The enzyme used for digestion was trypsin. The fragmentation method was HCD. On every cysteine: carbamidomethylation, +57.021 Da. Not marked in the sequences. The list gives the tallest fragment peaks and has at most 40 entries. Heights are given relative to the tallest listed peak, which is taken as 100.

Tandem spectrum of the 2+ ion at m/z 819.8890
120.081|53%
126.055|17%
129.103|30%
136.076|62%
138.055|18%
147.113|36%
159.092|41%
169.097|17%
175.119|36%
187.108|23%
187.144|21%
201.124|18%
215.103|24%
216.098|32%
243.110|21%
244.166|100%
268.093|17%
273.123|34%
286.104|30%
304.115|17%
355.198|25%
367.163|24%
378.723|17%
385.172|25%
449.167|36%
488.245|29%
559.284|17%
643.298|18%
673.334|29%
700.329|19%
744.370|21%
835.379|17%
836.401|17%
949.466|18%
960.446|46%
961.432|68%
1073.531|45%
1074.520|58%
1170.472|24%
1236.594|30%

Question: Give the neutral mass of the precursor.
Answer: 1637.763 Da, the result of (m/z minus 1.00728) times 2.

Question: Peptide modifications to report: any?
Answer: Nope.

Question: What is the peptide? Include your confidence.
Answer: {"VDSTYLSEANWEPK": "99%"}

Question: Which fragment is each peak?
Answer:
y1-H2O: 129.103
immonium Y: 136.076
y1: 147.113
immonium W: 159.092
a2: 187.108
int. LS: 201.124
b2: 215.103
y2: 244.166
int. DST-H2O: 286.104
int. DST: 304.115
y3-H2O: 355.198
b4-H2O: 385.172
y4: 559.284
y5: 673.334
y6: 744.370
y8: 960.446
y9: 1073.531
y10: 1236.594

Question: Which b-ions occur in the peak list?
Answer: b2.

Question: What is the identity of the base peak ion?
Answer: That peak, m/z 244.166, is y2: the last 2 residues (PK), charge 1+.